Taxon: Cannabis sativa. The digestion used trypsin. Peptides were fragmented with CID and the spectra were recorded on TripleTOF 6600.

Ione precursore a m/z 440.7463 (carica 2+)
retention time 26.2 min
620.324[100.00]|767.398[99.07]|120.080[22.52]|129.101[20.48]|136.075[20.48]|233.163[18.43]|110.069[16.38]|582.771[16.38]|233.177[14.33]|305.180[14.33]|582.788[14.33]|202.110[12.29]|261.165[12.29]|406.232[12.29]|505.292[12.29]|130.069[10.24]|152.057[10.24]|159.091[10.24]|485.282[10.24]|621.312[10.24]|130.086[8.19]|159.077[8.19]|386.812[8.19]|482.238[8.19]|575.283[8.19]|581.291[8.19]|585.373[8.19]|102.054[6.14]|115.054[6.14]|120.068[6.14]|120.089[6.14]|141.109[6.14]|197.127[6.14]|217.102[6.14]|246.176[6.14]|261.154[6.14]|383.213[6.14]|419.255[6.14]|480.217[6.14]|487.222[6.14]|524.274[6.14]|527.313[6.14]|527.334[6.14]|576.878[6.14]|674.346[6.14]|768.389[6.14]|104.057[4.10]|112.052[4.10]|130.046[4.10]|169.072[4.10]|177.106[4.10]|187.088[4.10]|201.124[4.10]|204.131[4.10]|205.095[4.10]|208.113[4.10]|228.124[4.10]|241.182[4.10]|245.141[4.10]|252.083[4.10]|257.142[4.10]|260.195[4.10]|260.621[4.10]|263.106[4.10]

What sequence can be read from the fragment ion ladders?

The precursor at m/z 440.7463 with charge 2+ has a neutral mass of 879.478 Da.

The y-ion series, read from the C-terminus, with a start of 19.018 (water plus a proton):
y2 204.131: +185.113 = maybe G + K; order not shown
y3 305.180: +101.049 = T
y4 406.232: +101.052 = T
y5 505.292: +99.060 = V
y6 620.324: +115.032 = D
y7 767.398: +147.074 = F
From the last y ion to the intact peptide (MH+): 113.09 = L/I

That gives LFDVTT<gap 185.113>; these steps do not settle the rest. L = Leu or Ile.

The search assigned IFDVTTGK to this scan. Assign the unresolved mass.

Gap 185.113 -> GK (185.116)
The whole peptide comes to 879.470 Da, against 879.478 measured.

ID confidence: confident
Marked peaks: {"y2": 204.131, "y3": 305.180, "y4": 406.232, "y5": 505.292, "y6": 620.324, "y7": 767.398, "b2": 261.165, "y1-18": 129.101, "y1-17": 130.086, "a2": 233.163, "int TG": 159.077, "int VT": 201.124, "imm F": 120.080}